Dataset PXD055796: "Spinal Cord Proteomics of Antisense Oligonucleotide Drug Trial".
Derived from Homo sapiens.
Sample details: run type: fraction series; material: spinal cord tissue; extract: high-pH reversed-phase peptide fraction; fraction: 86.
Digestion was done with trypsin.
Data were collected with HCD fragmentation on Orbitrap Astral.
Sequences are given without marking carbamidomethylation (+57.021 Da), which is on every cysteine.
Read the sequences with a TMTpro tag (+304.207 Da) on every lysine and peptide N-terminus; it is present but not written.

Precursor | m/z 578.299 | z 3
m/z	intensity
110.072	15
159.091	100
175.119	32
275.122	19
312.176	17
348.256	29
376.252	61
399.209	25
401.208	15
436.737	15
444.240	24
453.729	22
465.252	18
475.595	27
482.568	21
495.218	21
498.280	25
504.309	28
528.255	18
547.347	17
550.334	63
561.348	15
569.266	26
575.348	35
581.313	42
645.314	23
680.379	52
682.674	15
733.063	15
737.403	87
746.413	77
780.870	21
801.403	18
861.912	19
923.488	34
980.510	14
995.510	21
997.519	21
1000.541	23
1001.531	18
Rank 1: AQANGWGVM(ox)VSHR (almost certain)
Calculated mass: 1731.8800 Da
Backbone bonds with an ion: 10 of 12
From protein: Alpha-enolase (ENO1, P06733)
Position in protein: 360-372
Species: Homo sapiens
Measured neutral mass: 1731.875 Da
Cleavage: one end was not made by the enzyme
Stretches of unproven order: N4-G5, G7-V8
Peak assignments: [(175.119, "y1"), (312.176, "y2"), (399.209, "y3"), (498.280, "y4"), (645.314, "y5"), (801.403, "y7"), (401.208, "y7++"), (376.252, "b1"), (504.309, "b2"), (575.348, "b3"), (746.413, "b5"), (581.313, "y5-CH4SO"), (680.379, "y6-CH4SO"), (737.403, "y7-CH4SO"), (923.488, "y8-CH4SO"), (980.510, "y9-CH4SO"), (348.256, "a1"), (547.347, "a3"), (110.072, "imm(H)"), (159.091, "imm(W)")]